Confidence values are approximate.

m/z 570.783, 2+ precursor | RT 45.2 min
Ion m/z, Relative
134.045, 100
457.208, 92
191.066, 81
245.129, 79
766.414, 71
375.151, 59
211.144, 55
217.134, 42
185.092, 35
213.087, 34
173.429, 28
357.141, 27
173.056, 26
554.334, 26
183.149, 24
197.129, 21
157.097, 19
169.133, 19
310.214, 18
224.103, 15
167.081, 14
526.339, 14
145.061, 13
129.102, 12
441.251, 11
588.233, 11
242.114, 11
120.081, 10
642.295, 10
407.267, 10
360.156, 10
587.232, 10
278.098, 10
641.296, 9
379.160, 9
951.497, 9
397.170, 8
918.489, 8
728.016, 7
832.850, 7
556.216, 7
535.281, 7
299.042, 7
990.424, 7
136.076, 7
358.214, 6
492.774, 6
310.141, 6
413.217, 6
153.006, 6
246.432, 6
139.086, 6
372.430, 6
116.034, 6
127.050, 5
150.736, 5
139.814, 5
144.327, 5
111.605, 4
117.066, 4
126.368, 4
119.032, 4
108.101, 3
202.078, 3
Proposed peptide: IPVPFPDPSGD
Match confidence: confident, 99%
Modified residues: none
Chemical formula: C53H77N11O17
Calculated mass: 1139.5499 Da
Share of listed intensity explained: 82%
Bonds covered: 8 of 10
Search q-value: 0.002
Protein match: Uncharacterized protein (BVRB_008230, A0A0J8B2U8)
Residues: 147-157
Organism: Beta vulgaris
Precursor neutral mass: 1139.551 Da
Specificity: one end was not made by the enzyme
Order taken from the database: I1-P2, P6-D7
Peak annotations: y(1)-H2O (116.034), int(SG-CO) (117.066), imm. F (120.081), int(SG-H2O) (127.050), y(1) (134.045), int(SG) (145.061), int(PS-CO) (157.097), int(PS-H2O) (167.081), int(PV-CO) (169.133), y(2)-H2O (173.056), a(2) (183.149), int(PS) (185.092), y(2) (191.066), int(PV) (197.129), b(2) (211.144), int(PD) (213.087), int(PF-CO) (217.134), int(PSG-H2O) (224.103), int(PSG) (242.114), int(PF) (245.129), y(3) (278.098), int(PDP) (310.141), b(3) (310.214), y(4)-H2O (357.141), int(FPD) (360.156), y(4) (375.151), int(PDPS) (397.170), b(4) (407.267), int(PVPF) (441.251), int(PFPD) (457.208), a(5) (526.339), b(5) (554.334), y(6) (587.232), int(PFPDPS) (641.296), b(7) (766.414)

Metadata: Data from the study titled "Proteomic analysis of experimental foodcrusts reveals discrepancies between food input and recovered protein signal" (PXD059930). Digestion of the proteins employed trypsin. The measurements used Orbitrap Fusion as the mass spectrometer and HCD for fragmentation.